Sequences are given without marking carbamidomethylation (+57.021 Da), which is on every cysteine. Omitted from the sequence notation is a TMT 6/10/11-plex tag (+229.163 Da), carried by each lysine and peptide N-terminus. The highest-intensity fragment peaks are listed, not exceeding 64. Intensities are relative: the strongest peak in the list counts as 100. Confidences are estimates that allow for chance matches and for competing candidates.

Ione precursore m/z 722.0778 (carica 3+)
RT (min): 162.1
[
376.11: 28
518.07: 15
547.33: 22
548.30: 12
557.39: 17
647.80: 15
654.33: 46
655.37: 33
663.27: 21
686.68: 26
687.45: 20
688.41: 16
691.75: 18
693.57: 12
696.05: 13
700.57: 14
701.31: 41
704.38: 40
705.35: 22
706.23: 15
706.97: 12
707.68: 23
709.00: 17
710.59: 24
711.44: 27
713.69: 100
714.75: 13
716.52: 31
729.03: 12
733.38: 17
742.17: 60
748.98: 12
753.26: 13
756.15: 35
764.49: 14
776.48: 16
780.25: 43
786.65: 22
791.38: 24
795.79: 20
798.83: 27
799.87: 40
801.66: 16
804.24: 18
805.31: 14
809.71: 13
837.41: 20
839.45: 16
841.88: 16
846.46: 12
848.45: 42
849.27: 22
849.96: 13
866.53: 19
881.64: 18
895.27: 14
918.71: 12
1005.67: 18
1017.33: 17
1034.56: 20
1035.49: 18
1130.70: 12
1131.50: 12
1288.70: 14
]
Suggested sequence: VVMQLCGLWGHPVLAVR
Probability: 0.98
Modified residues: only the fixed ones; Elemental formula: C96[13C]4H163N26[15N]O22S2; Calculated mass: 2163.2012 Da; Error: +4.8 ppm; Intensity explained: 19%; Cleavages seen: 6 of 16; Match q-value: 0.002; Protein: DENN domain-containing protein 4C (DENND4C, Q5VZ89); Location: 825-841; Protein's organism: Homo sapiens; Measured neutral mass: 2163.212 Da
Identified fragments:
[
376.11: 28 <?>
518.07: 15 <y9++>
547.33: 22 <?>
548.30: 12 <?>
557.39: 17 <y5+>
647.80: 15 <?>
654.33: 46 <y6+>
655.37: 33 <?>
663.27: 21 <?>
686.68: 26 <?>
687.45: 20 <?>
688.41: 16 <?>
691.75: 18 <?>
693.57: 12 <?>
696.05: 13 <?>
700.57: 14 <?>
701.31: 41 <?>
704.38: 40 <?>
705.35: 22 <?>
706.23: 15 <?>
706.97: 12 <?>
707.68: 23 <?>
709.00: 17 <?>
710.59: 24 <?>
711.44: 27 <?>
713.69: 100 <?>
714.75: 13 <?>
716.52: 31 <?>
729.03: 12 <?>
733.38: 17 <?>
742.17: 60 <?>
748.98: 12 <?>
753.26: 13 <?>
756.15: 35 <b11++>
764.49: 14 <?>
776.48: 16 <?>
780.25: 43 <?>
786.65: 22 <?>
791.38: 24 <y7+>
795.79: 20 <?>
798.83: 27 <?>
799.87: 40 <?>
801.66: 16 <?>
804.24: 18 <b12++>
805.31: 14 <?>
809.71: 13 <?>
837.41: 20 <?>
839.45: 16 <?>
841.88: 16 <?>
846.46: 12 <?>
848.45: 42 <y8+>
849.27: 22 <y8+ isotope>
849.96: 13 <?>
866.53: 19 <?>
881.64: 18 <?>
895.27: 14 <?>
918.71: 12 <y16++>
1005.67: 18 <?>
1017.33: 17 <?>
1034.56: 20 <y9+>
1035.49: 18 <?>
1130.70: 12 <b8+>
1131.50: 12 <?>
1288.70: 14 <?>
]

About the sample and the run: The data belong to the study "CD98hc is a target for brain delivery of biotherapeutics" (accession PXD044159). The biological source of the sample is Homo sapiens. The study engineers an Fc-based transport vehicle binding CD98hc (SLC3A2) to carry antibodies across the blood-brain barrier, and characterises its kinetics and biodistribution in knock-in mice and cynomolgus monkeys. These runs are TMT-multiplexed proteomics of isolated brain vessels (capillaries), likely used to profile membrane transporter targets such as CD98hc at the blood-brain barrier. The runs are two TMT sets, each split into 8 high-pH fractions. Digestion protease: trypsin. How were the spectra acquired? On Orbitrap Fusion, using CID. The fragment scans are low resolution (about ±0.5 m/z).